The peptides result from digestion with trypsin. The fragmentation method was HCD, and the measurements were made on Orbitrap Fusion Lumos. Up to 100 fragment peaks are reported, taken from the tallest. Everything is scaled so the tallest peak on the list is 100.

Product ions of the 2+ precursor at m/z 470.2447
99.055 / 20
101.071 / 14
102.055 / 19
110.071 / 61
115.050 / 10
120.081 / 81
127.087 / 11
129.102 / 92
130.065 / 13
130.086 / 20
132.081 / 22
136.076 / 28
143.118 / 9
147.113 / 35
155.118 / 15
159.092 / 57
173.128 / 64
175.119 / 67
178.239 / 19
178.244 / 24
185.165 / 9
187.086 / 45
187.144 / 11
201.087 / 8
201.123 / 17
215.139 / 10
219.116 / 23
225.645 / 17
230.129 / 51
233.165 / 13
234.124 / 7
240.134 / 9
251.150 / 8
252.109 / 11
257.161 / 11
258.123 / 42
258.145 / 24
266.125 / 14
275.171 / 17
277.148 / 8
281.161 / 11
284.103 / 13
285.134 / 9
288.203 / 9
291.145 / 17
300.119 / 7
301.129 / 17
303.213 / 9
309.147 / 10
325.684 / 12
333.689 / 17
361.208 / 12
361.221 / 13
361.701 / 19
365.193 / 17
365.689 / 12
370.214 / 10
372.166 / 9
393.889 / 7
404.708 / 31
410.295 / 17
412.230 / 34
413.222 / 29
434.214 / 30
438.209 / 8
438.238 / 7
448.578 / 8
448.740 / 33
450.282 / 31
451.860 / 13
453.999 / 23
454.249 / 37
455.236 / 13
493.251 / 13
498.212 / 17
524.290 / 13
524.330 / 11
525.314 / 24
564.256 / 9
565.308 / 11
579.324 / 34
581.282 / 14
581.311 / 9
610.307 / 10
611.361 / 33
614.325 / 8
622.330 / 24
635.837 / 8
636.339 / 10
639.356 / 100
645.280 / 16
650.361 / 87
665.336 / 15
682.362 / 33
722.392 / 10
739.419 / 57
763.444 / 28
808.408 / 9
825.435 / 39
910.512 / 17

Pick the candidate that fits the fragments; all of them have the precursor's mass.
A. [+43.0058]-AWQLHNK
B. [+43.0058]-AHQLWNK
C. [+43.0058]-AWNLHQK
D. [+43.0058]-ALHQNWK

C, peptide [+43.0058]-AWNLHQK.

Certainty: probable, 85%
Interpreted peaks:
147.11 → y1
275.17 → y2
412.23 → y3
525.31 → y4
639.36 → y5
825.44 → y6
413.22 → y6++
115.05 → b1
301.13 → b2
129.10 → y1-H2O
130.09 → y1-NH3
257.16 → y2-H2O
258.15 → y2-NH3
622.33 → y5-NH3
808.41 → y6-NH3
404.71 → y6-NH3++
365.19 → internal-NLH
493.25 → internal-NLHQ
101.07 → immonium Q
110.07 → immonium H
159.09 → immonium W